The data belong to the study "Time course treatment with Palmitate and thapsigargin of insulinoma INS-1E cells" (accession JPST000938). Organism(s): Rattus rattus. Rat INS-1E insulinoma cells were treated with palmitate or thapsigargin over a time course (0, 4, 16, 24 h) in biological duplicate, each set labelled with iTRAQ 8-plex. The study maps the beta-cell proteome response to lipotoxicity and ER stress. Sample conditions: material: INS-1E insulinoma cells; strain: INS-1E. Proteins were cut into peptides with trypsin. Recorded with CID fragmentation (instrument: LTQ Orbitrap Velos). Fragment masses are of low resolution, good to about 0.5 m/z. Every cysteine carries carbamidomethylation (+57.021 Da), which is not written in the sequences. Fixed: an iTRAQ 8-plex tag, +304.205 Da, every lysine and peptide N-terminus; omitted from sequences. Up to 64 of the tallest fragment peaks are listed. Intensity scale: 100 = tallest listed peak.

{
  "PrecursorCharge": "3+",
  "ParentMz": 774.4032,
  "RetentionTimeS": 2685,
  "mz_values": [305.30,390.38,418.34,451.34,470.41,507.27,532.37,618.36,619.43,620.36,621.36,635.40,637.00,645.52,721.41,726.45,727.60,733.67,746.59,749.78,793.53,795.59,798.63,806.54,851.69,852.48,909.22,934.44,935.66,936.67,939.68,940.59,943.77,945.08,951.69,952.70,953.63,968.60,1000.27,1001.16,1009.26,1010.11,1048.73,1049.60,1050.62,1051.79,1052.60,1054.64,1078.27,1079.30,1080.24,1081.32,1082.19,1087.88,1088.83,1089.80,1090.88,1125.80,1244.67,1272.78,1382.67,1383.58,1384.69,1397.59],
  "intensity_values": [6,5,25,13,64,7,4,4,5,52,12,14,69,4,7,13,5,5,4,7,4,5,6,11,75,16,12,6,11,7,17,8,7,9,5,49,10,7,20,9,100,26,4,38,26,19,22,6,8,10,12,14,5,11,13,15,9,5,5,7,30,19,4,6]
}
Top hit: LSDGEQDFADGRFQK - 0.99
Chemical formula: C87[13C]14H157N27[15N]2O33; Theoretical neutral mass: 2320.1909 Da; Intensity explained: 57%; Cleavages seen: 11 of 14; Source protein: BCLAF1 and THRAP3 family member 3 (Bclaf3, B2GUW9); Location: 295-309; Neutral mass: 2320.188 Da; Order not shown by the fragments: G4-E5, G11-R12, F13-Q14
Interpreted peaks: a1 390.38, b1 418.34, y1 451.34, y5^2 470.41, b3 620.36, b3 13C 621.36, y14^3 635.40, y8^2 637.00, y3 726.45, y3 13C 727.60, b12^2 798.63, b5 806.54, y12^2 851.69, y13^2 909.22, b6 934.44, y5 939.68, y5 13C 940.59, y14^2 952.70, b7 1049.60, b7 13C 1050.62, y6 1054.64, y7 1125.80, y8 1272.78, b10 1382.67, b10 13C 1383.58